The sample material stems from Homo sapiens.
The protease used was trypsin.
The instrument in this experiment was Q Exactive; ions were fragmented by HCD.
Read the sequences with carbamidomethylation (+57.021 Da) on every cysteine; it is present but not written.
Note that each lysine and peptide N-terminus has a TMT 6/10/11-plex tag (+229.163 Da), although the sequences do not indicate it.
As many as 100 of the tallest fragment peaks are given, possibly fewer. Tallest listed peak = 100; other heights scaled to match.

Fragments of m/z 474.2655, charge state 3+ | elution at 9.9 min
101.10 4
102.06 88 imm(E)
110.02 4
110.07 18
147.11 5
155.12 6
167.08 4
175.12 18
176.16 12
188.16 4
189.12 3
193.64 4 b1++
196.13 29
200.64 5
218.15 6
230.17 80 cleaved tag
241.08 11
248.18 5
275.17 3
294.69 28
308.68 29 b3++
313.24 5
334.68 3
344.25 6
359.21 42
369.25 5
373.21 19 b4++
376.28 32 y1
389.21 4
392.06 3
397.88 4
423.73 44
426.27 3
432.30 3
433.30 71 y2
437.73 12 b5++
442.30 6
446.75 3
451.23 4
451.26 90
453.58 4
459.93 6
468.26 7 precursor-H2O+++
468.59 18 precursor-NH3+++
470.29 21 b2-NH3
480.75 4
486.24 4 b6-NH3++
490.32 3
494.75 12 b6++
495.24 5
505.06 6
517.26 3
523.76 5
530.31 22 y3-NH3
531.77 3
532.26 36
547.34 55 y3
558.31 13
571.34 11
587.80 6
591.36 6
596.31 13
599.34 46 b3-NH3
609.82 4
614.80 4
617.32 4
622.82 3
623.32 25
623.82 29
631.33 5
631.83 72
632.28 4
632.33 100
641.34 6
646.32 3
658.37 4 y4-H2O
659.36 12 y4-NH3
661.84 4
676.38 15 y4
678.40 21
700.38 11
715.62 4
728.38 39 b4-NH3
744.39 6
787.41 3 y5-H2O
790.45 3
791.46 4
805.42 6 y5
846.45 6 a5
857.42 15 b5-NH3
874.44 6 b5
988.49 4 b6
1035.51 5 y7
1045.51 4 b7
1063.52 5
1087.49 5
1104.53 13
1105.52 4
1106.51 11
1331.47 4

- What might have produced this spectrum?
  #1 RTEEENGK: 99%